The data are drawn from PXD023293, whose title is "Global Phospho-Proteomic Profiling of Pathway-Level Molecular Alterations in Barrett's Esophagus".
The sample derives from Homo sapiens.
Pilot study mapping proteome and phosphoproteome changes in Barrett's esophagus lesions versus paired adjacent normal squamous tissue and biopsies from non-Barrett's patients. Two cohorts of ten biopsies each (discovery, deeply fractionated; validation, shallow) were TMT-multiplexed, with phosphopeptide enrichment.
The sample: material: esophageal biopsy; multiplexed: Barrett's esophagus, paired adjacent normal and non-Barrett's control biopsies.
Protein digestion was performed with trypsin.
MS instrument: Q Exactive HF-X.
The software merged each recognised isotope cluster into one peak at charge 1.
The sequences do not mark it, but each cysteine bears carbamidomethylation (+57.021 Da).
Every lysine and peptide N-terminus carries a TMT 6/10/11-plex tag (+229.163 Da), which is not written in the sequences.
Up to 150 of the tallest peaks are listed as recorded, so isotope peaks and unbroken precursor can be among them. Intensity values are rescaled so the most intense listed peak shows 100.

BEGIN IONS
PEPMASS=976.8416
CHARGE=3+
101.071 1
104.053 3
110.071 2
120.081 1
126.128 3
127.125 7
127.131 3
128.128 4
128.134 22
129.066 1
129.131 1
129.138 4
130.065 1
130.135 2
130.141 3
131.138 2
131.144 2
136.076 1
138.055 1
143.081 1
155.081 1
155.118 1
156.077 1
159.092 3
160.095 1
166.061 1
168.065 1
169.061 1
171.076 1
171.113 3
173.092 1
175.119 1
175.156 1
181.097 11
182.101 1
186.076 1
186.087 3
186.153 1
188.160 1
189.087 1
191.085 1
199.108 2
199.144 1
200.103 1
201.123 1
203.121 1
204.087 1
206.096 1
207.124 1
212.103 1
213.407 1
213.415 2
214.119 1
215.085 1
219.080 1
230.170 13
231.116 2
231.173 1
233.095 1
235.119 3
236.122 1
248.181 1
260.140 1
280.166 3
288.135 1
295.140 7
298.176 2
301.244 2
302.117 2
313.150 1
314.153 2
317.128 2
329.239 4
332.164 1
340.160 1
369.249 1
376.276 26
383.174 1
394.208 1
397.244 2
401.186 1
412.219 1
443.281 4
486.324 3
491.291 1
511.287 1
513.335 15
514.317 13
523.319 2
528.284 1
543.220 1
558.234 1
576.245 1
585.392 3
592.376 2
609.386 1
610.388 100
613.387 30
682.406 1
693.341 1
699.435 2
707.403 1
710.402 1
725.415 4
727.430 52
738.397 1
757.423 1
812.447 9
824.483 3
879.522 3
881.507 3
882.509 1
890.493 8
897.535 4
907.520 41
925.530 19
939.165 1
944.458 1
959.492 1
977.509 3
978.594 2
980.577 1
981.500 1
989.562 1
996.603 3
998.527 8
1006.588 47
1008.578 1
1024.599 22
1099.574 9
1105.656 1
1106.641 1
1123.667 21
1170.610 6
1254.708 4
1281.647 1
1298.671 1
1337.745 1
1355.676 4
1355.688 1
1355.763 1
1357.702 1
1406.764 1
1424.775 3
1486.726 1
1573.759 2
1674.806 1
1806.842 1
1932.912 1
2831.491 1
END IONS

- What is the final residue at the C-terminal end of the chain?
  Lysine, i.e. K.

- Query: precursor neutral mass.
  Using (m/z − 1.00728) × 3, the mass is 2927.503 Da.

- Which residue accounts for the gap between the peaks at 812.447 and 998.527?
  Observed difference: 186.080. Matching residue: tryptophan (W). Residue mass: 186.079.

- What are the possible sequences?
  VNAVNPTVVMTSMGQATWSDPHK
Estimated confidence: 99%

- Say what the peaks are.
  610.388 is y3, 727.430 is b5, 1006.588 is b8-H2O, 907.520 is b7-H2O, 613.387 is b4, 376.276 is y1, 1024.599 is b8, 128.134 is reporter ion, 1123.667 is b9, 925.530 is b7, 513.335 is y2, 230.170 is intact tag, 514.317 is b3, 181.097 is internal PT-H2O, 812.447 is y5, 1099.574 is y7, 998.527 is y6, 127.125 is reporter ion, 295.140 is internal NPT-H2O, 1170.610 is y8, 443.281 is b2, 128.128 is reporter ion, 725.415 is y4, 329.239 is b1, 1254.708 is b10, 897.535 is a7, 129.138 is reporter ion, 130.141 is reporter ion, 486.324 is a3, 824.483 is b6, 280.166 is internal PTV-H2O, 171.113 is internal AV, 159.092 is immonium W, 126.128 is reporter ion, 127.131 is reporter ion, 585.392 is a4, 996.603 is a8, 186.087 is internal NA, 235.119 is internal PH, 104.053 is immonium M, 1424.775 is b12-H2O, 131.144 is reporter ion, 699.435 is a5, 592.376 is y3-H2O, 199.108 is internal PT, 314.153 is internal VMT-H2O, 110.071 is immonium H, 130.135 is reporter ion, 131.138 is reporter ion, 301.244 is a1, 231.116 is internal VM, 298.176 is internal PTV, 1573.759 is y12, 397.244 is internal PTVV, 317.128 is internal MGQ, 288.135 is internal TW, 260.140 is internal TW-CO, 1486.726 is y11, 212.103 is internal NP, 171.076 is internal TS-H2O, 101.071 is immonium Q, 215.085 is internal MT-H2O, 182.101 is internal PT-H2O M+1, 203.121 is internal VM-CO, 219.080 is internal SM, 1105.656 is b9-H2O, 332.164 is internal VMT, 710.402 is b5-NH3, 207.124 is internal PH-CO, 231.173 is intact tag M+1, 1674.806 is y13, 233.095 is internal MT, 313.150 is internal NPT, 1298.671 is y9, 214.119 is internal VN, 1355.688 is y10, 1281.647 is y9-NH3, 200.103 is internal QA, 981.500 is y6-NH3, 1106.641 is b9-NH3, 191.085 is internal SM-CO, 412.219 is internal VNPT, 173.092 is internal AT, 155.081 is internal AT-H2O, 707.403 is y4-H2O, 199.144 is internal VV, 528.284 is internal PTVVM, 1355.763 is b11, 236.122 is internal PH M+1, 129.131 is reporter ion, 944.458 is y15-NH3++, 1337.745 is b11-H2O, 160.095 is immonium W M+1, 189.087 is internal TS, 201.123 is internal TV

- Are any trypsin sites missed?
  Zero.

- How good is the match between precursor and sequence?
  The calculated m/z equals 976.8419; accordingly, the error equals -0.3 ppm.